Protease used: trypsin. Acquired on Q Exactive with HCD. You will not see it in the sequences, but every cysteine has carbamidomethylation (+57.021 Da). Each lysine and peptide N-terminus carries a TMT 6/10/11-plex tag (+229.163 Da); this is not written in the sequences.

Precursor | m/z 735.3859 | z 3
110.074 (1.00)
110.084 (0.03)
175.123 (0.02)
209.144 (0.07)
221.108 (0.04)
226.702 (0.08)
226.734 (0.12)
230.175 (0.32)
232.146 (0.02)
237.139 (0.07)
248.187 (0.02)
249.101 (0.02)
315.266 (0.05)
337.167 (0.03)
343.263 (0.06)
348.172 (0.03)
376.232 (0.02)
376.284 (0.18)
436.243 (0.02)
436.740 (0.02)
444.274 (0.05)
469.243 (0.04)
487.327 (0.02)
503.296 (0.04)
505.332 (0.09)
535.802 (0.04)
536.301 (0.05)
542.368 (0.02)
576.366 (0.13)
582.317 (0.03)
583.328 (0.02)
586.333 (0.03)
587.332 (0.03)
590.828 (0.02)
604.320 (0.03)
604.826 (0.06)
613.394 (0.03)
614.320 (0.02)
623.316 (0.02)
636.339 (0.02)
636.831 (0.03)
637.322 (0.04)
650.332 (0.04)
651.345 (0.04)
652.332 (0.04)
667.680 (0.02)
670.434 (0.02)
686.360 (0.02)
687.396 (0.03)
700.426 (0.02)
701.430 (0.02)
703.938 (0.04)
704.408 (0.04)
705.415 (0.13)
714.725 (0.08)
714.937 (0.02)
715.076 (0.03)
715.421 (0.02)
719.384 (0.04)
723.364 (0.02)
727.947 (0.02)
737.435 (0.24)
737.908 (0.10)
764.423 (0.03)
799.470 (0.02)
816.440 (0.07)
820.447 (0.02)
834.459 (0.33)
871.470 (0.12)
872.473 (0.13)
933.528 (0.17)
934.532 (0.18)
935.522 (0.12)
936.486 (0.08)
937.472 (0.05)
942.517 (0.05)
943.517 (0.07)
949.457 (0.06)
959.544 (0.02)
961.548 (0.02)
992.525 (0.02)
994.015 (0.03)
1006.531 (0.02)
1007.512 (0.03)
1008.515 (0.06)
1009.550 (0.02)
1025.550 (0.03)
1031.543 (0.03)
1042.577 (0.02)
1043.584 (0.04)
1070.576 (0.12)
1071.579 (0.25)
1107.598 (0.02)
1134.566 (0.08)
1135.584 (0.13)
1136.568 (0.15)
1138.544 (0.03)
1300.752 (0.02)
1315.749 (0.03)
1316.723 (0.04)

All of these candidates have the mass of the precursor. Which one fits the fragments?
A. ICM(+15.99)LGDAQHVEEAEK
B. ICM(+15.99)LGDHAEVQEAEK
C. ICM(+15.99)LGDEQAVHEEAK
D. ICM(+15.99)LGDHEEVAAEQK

A

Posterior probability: 99%
Interpreted peaks: 110.074 = imm H; 230.175 = tag ion; 315.266 = a1; 337.167 = int. AQH; 343.263 = b1; 376.284 = y1; 436.243 = int. AQHV; 487.327 = y2-H2O; 503.296 = b2; 505.332 = y2; 535.802 = y7 2+; 536.301 = y7 2+ isotope; 576.366 = y3; 586.333 = b3-CH4SO; 590.828 = y8-H2O 2+; 650.332 = b3; 687.396 = y4-H2O; 705.415 = y4; 816.440 = y5-H2O; 820.447 = b5; 834.459 = y5; 871.470 = b6-CH4SO; 933.528 = y6; 934.532 = y6 isotope; 935.522 = y6 2nd isotope; 942.517 = b7-CH4SO; 1006.531 = b7; 1070.576 = y7; 1134.566 = b8